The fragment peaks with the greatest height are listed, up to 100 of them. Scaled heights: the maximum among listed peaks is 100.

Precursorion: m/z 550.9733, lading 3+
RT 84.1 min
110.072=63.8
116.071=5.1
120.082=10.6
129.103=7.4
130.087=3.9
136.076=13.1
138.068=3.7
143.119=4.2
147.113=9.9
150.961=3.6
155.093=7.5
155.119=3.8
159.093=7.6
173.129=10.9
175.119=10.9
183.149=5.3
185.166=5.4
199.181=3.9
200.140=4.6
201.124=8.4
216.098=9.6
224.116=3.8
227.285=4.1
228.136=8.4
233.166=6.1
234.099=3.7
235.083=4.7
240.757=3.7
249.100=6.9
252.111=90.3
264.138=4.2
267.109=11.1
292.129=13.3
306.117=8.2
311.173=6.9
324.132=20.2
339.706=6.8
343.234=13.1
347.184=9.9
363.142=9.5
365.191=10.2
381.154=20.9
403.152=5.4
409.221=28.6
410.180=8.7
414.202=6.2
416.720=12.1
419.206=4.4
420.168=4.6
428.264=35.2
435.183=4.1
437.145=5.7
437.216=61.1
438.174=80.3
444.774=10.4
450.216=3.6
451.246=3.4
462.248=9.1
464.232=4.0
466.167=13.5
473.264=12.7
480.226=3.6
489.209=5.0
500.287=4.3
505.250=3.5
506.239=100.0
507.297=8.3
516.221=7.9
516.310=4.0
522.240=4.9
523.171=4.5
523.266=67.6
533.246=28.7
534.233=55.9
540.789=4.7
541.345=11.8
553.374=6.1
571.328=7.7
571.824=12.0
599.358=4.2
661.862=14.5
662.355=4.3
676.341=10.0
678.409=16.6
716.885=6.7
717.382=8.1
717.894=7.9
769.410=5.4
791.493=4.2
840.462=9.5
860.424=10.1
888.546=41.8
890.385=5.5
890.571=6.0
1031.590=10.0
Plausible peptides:
#1 LSQYQE[Methyl]PLHLPGVR, probable, 90%
Modifications: methylation on E6
Elemental formula: C75H119N21O21
Precursor mass error: +5.5 ppm
Explained intensity: 25%
Bonds covered: 10 of 13
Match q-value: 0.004
Protein match: Propionyl-CoA carboxylase alpha chain, mitochondrial (PCCA, P05165)
Residues: 417-430
Organism: Homo sapiens
Matched peaks:
immonium H	110.072
immonium Y	136.076
a(2)	173.129
y(1)	175.119
b(2)	201.124
b(3)-18	311.173
y(6)^2+	339.706
y(4)	428.264
y(8)^2+	444.774
y(9)-18^2+	507.297
y(9)^2+	516.310
y(5)	541.345
y(10)-18^2+	571.328
y(10)-17^2+	571.824
y(11)^2+	661.862
y(6)	678.409
y(12)-18^2+	716.885
y(12)-17^2+	717.382
y(13)^2+	769.410
y(7)	791.493
b(7)	860.424
y(8)	888.546
y(9)	1031.590

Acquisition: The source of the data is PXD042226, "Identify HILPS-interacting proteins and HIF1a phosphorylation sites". The material is from Homo sapiens. Recorded for this sample: material: RNA pull-down eluate; treatment: bait: biotinylated antisense HILPS RNA (control). Digest: trypsin. Tandem mass spectra were obtained on Q Exactive by means of HCD fragmentation.